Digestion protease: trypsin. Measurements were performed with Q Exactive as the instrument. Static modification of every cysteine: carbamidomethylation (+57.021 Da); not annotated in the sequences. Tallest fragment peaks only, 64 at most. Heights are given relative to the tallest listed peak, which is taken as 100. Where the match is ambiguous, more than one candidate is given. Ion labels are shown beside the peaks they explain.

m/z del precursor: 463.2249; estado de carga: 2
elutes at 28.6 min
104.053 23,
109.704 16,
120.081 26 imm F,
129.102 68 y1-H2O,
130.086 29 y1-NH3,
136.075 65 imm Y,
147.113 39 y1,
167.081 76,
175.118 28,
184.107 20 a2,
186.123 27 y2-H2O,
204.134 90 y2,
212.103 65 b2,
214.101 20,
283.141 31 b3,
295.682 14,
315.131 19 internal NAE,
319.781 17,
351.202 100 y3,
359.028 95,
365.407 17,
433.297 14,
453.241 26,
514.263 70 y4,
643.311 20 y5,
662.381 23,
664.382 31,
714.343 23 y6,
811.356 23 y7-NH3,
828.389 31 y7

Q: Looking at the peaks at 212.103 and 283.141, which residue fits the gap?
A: Gap of 71.038 observed, consistent with residue mass 71.037 for alanine (A).

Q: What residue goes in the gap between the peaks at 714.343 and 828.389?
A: The spacing comes out at 114.046. That corresponds to asparagine (N), residue mass 114.043.

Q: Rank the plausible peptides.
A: PNAEYFGK [99%]